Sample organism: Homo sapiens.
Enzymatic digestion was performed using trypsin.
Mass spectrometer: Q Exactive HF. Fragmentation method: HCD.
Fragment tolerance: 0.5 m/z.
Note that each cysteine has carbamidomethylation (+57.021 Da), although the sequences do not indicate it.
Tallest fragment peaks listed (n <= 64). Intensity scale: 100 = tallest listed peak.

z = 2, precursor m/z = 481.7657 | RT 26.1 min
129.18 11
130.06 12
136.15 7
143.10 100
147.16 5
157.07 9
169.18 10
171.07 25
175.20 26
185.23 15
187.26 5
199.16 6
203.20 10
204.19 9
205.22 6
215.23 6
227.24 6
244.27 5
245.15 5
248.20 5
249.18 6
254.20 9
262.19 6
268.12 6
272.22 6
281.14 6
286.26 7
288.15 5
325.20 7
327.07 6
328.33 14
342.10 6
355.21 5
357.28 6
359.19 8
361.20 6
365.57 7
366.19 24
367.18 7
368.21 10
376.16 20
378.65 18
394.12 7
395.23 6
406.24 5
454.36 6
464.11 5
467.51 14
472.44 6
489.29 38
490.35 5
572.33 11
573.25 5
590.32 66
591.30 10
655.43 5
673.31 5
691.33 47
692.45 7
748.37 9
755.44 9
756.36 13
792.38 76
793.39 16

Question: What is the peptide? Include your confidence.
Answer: GITTTLNSR (confidence 99%)

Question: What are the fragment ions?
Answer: a2 143.10, y1-H2O 157.07, b2 171.07, y1 175.20, b3-H2O 254.20, y2 262.19, b3 272.22, b4-H2O 355.21, y3-NH3 359.19, y3 376.16, y4 489.29, y4 M+1 490.35, y5-H2O 572.33, y5 590.32, y5 M+1 591.30, y6 691.33, y6 M+1 692.45, y7 792.38, y7 M+1 793.39

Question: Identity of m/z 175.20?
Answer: The peak at m/z 175.20 comes from y1, that is, the last residue (R), charge 1+.

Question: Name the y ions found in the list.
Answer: y1, y2, y3, y4, y5, y6 and y7.